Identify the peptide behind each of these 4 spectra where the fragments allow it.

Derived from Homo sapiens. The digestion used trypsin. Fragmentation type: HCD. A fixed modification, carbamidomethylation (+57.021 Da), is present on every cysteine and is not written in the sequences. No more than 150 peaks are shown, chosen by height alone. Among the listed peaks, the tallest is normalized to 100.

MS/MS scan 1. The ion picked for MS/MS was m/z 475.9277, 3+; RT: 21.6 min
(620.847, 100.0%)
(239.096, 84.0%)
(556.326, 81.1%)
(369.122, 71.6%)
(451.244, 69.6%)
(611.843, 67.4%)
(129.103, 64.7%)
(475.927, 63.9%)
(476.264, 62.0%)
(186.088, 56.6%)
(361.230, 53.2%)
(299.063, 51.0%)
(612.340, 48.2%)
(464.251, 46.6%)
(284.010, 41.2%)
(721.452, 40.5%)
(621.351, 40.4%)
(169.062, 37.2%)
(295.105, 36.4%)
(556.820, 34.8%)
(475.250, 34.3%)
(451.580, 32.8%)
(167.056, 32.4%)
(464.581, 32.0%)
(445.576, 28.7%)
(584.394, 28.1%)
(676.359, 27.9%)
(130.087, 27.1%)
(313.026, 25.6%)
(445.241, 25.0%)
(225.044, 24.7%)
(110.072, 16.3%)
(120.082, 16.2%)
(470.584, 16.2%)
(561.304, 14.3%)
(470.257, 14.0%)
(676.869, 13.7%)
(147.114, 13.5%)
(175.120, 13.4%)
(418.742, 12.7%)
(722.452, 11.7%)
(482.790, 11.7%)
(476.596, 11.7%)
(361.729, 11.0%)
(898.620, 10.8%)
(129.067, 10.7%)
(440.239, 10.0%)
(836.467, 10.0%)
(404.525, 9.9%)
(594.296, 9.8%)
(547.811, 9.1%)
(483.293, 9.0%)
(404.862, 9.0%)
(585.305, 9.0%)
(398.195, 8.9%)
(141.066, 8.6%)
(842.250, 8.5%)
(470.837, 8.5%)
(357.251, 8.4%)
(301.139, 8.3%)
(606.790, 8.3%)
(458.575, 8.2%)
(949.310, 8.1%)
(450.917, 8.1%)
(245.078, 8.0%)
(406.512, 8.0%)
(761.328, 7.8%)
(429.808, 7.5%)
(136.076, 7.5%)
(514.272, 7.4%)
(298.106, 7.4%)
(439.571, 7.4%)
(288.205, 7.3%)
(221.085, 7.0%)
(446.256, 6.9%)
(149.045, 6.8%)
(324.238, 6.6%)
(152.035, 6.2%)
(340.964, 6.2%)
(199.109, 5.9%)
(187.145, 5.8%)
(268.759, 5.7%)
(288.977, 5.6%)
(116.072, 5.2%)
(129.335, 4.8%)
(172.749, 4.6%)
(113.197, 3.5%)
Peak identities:
m/z 147.114: y1 +K
m/z 357.251: y3 +PL
m/z 584.394: y5 +AR
m/z 721.452: y6 +H
m/z 361.230: y6^2
m/z 418.742: y7^2 +D
m/z 482.790: y8^2 +K
m/z 556.326: y9^2 +F
m/z 620.847: y10^2 +E
m/z 186.088: b2 +GQ
m/z 129.103: y1-H2O
m/z 130.087: y1-NH3
m/z 547.811: y9-NH3^2
m/z 611.843: y10-H2O^2
m/z 676.359: y11-NH3^2
m/z 169.062: b2-NH3
m/z 298.106: b3-NH3
m/z 470.257: p-NH3^3
m/z 475.927: p^3
m/z 110.072: immonium H
m/z 120.082: immonium F
m/z 361.729: y6^2 isotope
m/z 476.264: p^3 isotope
m/z 476.596: p^3 2nd isotope
m/z 483.293: y8^2 isotope
m/z 612.340: y10-H2O^2 isotope
m/z 621.351: y10^2 isotope
m/z 722.452: y6 isotope
Hits:
* GQEFKDHARPLK | almost certain
Bonds covered: 8 of 11

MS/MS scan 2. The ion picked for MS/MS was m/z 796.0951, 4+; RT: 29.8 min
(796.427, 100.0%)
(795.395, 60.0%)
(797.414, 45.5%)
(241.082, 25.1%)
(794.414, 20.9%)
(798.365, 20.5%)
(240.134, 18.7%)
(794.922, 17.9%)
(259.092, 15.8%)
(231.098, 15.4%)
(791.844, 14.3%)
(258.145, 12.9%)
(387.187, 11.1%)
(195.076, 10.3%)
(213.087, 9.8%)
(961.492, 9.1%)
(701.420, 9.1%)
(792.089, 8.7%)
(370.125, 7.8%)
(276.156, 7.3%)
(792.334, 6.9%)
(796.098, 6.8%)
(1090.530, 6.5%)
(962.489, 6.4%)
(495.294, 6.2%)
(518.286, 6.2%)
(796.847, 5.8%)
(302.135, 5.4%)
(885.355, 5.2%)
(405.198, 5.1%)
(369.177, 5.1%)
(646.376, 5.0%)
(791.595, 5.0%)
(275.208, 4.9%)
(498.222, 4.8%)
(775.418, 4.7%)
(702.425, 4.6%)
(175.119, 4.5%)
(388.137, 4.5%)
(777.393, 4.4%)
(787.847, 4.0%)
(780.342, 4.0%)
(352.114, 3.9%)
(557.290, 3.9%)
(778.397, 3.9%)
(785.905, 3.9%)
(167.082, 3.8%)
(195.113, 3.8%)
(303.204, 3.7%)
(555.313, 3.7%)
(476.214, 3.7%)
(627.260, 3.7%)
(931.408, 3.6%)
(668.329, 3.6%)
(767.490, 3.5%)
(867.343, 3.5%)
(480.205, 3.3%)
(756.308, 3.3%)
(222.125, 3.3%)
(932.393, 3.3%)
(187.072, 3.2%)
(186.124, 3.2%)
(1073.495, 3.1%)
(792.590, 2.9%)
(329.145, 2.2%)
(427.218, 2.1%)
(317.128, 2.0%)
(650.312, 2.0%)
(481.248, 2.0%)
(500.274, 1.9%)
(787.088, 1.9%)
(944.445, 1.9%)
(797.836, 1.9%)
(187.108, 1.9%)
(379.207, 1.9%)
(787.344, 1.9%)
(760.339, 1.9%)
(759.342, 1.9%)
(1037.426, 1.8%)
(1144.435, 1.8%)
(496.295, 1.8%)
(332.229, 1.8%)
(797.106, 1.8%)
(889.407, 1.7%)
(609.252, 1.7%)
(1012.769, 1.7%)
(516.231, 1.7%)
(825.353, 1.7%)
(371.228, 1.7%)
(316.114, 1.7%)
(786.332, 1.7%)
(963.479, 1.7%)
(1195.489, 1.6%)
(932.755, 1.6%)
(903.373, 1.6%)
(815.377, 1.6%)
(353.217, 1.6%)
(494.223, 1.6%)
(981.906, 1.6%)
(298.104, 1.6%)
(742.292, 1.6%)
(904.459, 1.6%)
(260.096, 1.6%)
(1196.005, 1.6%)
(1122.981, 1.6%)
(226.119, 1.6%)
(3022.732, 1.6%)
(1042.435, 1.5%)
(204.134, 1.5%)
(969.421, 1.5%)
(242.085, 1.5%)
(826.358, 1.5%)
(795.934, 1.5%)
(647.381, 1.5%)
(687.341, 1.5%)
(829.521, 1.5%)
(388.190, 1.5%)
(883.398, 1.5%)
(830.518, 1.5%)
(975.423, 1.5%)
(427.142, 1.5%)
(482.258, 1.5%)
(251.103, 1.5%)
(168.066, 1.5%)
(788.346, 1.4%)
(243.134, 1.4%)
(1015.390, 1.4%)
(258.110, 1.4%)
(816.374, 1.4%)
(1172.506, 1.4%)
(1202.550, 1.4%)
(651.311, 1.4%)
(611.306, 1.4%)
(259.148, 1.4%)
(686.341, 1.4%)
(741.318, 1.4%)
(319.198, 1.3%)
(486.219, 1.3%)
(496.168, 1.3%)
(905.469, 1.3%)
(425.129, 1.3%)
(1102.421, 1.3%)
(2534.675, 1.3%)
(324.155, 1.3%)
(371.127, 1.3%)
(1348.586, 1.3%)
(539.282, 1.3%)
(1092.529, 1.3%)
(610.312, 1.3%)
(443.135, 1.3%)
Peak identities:
m/z 276.156: y2 +EK
m/z 405.198: y3 +E
m/z 518.286: y4 +L
m/z 646.376: y5 +K
m/z 775.418: y6 +E
m/z 904.459: y7 +E
m/z 961.492: y8 +G
m/z 481.248: y8^2
m/z 1090.530: y9 +E
m/z 825.353: y14^2
m/z 889.407: y15^2 +K
m/z 760.339: y19^3
m/z 259.092: b2 +EE
m/z 388.137: b3 +E
m/z 903.373: b7
m/z 981.906: b16^2
m/z 969.421: b24^3
m/z 258.145: y2-H2O
m/z 387.187: y3-H2O
m/z 500.274: y4-H2O
m/z 379.207: y6-H2O^2
m/z 944.445: y8-NH3
m/z 1073.495: y9-NH3
m/z 1202.550: y10-NH3
m/z 787.847: y13-H2O^2
m/z 1196.005: y20-NH3^2
m/z 241.082: b2-H2O
m/z 370.125: b3-H2O
m/z 756.308: b6-H2O
m/z 885.355: b7-H2O
m/z 1015.390: b8-NH3
m/z 1144.435: b9-NH3
m/z 786.332: b13-H2O^2
m/z 1037.426: b17-H2O^2
m/z 1102.421: b18-NH3^2
m/z 1195.489: b20-NH3^2
m/z 231.098: a2
m/z 791.595: p-H2O^4
m/z 791.844: p-NH3^4
m/z 796.098: p^4
m/z 186.124: internal KG
m/z 187.072: internal EG
m/z 243.134: internal LE
m/z 298.104: internal EEG-H2O
m/z 316.114: internal EEG
m/z 353.217: internal EKL-H2O
m/z 371.228: internal EKL
m/z 516.231: internal EEEK
m/z 242.085: b2-H2O isotope
m/z 259.148: y2-H2O isotope
m/z 260.096: b2 isotope
m/z 371.127: b3-H2O isotope
m/z 388.190: y3-H2O isotope
m/z 647.381: y5 isotope
m/z 788.346: y13-H2O^2 isotope
m/z 792.089: p-NH3^4 isotope
m/z 792.334: p-NH3^4 2nd isotope
m/z 792.590: p-NH3^4 3rd isotope
m/z 905.469: y7 isotope
m/z 962.489: y8 isotope
Hits:
* EEEEEKEEEKDKGDEEEEGEEKLEEK | almost certain
Bonds covered: 14 of 25

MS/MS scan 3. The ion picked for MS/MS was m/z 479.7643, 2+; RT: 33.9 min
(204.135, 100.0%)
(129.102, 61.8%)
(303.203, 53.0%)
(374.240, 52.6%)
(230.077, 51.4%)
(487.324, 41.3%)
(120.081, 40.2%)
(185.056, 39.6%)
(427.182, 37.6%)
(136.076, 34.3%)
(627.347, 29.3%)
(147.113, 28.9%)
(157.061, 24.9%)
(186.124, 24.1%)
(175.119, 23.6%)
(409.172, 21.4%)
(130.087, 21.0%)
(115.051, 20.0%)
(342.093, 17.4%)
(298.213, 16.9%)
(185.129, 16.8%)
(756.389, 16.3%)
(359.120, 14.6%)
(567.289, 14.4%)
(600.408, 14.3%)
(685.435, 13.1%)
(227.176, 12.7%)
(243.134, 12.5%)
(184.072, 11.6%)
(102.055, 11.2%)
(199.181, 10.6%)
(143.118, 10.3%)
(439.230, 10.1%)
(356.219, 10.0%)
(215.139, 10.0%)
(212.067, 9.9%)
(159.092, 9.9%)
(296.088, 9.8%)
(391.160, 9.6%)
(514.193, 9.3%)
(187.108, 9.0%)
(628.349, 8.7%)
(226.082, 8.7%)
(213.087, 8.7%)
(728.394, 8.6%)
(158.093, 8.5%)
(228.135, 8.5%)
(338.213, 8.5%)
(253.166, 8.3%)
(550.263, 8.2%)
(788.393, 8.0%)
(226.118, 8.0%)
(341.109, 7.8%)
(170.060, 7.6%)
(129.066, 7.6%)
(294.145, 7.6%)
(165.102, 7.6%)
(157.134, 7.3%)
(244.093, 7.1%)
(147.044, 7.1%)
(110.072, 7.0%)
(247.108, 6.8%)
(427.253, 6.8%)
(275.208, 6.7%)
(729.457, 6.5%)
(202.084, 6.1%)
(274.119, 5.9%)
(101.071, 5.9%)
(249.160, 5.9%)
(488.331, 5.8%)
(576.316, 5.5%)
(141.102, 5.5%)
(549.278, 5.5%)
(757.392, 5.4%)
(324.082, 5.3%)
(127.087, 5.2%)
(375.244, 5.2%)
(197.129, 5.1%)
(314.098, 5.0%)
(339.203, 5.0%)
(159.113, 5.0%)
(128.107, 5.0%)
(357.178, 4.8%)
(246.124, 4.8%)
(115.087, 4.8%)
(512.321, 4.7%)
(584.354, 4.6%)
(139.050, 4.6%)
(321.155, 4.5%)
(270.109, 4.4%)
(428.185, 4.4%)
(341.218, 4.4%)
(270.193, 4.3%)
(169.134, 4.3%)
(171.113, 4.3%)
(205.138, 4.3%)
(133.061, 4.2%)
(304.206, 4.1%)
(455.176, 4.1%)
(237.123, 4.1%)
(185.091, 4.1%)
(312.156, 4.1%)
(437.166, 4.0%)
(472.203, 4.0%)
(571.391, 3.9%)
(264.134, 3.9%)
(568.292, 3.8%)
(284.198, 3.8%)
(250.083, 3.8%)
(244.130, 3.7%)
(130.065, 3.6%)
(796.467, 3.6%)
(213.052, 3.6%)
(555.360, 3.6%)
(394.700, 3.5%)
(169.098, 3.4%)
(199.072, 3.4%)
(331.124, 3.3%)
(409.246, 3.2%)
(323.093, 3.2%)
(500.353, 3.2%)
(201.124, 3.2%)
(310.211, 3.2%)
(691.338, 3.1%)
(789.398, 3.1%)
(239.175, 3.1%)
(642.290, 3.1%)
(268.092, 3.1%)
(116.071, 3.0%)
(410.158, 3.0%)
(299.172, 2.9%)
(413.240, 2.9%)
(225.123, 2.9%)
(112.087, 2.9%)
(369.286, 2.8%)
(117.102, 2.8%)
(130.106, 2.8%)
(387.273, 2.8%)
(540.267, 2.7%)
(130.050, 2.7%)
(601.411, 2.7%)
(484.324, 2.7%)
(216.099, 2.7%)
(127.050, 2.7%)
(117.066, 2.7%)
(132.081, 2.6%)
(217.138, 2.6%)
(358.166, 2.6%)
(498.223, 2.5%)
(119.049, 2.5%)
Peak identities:
m/z 147.113: y1 +K
m/z 204.135: y2 +G
m/z 303.203: y3 +V
m/z 374.240: y4 +A
m/z 487.324: y5 +I
m/z 600.408: y6 +L
m/z 729.457: y7 +E
m/z 230.077: b2 +NN[+0.9840]
m/z 359.120: b3 +E
m/z 472.203: b4 +L
m/z 129.102: y1-H2O
m/z 130.087: y1-NH3
m/z 186.124: y2-H2O
m/z 187.108: y2-NH3
m/z 212.067: b2-H2O
m/z 213.052: b2-NH3
m/z 341.109: b3-H2O
m/z 342.093: b3-NH3
m/z 455.176: b4-NH3
m/z 202.084: a2
m/z 331.124: a3
m/z 228.135: internal AVG
m/z 284.198: internal IAV
m/z 298.213: internal LIA
m/z 341.218: internal IAVG
m/z 356.219: internal ELI
m/z 427.253: internal ELIA
m/z 102.055: immonium E
m/z 205.138: y2 isotope
m/z 304.206: y3 isotope
m/z 375.244: y4 isotope
m/z 488.331: y5 isotope
m/z 601.411: y6 isotope
Hits:
* NN[+0.9840]ELIAVGK | more likely than not
* N[+0.9840]NELIAVGK | less likely
Positional isomers that this scan does not fully resolve.

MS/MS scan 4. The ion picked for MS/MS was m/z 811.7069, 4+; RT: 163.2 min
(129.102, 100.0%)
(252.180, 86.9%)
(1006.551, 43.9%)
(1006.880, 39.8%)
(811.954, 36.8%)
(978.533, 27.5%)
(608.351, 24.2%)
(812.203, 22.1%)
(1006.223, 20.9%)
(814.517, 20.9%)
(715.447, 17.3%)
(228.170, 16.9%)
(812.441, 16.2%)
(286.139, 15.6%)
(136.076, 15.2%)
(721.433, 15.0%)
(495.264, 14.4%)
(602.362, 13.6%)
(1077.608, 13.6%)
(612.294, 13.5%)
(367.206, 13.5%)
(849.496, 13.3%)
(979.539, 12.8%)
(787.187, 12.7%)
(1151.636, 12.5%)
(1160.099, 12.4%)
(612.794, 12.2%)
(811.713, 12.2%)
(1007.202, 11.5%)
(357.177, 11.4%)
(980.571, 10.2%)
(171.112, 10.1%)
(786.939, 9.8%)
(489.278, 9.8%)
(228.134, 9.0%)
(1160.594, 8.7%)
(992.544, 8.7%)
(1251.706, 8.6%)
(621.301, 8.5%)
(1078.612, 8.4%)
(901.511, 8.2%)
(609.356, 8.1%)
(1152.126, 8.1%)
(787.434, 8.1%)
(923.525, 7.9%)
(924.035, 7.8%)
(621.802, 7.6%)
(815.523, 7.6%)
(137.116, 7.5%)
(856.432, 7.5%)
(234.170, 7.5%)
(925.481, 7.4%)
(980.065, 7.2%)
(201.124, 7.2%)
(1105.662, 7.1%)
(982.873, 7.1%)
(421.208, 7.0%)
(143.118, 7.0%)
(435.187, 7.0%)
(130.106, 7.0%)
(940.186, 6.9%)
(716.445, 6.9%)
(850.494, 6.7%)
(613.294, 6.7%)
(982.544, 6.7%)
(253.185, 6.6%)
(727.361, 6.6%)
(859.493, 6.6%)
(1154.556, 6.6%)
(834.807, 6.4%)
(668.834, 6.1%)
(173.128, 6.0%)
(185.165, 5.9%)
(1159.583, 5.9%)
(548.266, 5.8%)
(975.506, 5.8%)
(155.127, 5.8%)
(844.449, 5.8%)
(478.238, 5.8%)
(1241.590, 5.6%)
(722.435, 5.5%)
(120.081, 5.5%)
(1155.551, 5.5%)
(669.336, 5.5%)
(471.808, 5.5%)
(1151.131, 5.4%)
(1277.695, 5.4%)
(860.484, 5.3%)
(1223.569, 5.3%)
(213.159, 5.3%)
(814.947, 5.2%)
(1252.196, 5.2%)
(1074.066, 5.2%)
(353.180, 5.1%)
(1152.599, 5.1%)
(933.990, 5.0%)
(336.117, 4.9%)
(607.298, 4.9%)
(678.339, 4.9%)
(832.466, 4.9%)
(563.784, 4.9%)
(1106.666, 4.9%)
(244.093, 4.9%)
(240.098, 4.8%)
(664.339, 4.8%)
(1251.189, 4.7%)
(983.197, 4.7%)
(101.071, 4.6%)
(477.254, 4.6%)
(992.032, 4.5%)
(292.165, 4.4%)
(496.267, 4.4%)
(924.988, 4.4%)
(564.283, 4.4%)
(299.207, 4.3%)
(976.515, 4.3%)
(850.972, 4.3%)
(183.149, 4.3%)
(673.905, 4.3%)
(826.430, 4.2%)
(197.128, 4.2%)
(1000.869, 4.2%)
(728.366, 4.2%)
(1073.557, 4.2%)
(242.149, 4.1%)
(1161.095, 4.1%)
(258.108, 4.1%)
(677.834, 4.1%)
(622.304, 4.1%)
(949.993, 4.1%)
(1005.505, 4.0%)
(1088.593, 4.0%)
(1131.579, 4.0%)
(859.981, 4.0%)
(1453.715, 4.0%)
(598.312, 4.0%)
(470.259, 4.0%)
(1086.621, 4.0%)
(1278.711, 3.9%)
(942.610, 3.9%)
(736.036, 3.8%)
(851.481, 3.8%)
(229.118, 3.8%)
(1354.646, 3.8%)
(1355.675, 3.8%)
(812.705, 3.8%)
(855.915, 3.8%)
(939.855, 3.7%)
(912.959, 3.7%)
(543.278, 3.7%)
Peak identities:
m/z 489.278: y4
m/z 602.362: y5 +I
m/z 715.447: y6 +L
m/z 814.517: y7 +V
m/z 942.610: y8 +K
m/z 471.808: y8^2
m/z 1105.662: y9 +Y
m/z 673.905: y11^2 +LQ
m/z 859.493: y14^2 +QNE
m/z 923.525: y15^2 +K
m/z 980.065: y16^2 +L
m/z 1086.621: y18^2 +NV
m/z 1151.131: y19^2 +E
m/z 1251.189: y21^2 +TV
m/z 982.544: y25^3
m/z 1006.223: y26^3 +A
m/z 228.170: b2 +VK
m/z 299.207: b3 +A
m/z 543.278: b5 +ED
m/z 844.449: b8 +TVT
m/z 786.939: y13-NH3^2
m/z 850.972: y14-NH3^2
m/z 1077.608: y18-H2O^2
m/z 826.430: b8-H2O
m/z 925.481: b9-H2O
m/z 357.177: internal NEL
m/z 101.071: immonium Q
m/z 136.076: immonium Y
m/z 716.445: y6 isotope
m/z 787.434: y13-NH3^2 isotope
m/z 815.523: y7 isotope
m/z 851.481: y14-NH3^2 isotope
m/z 980.571: y16^2 isotope
m/z 982.873: y25^3 isotope
m/z 1006.551: y26^3 isotope
m/z 1006.880: y26^3 2nd isotope
m/z 1106.666: y9 isotope
m/z 1151.636: y19^2 isotope
Hits:
* VKAEDTVTVENVLKQNELQYKVLISNLR | almost certain
Bonds covered: 17 of 27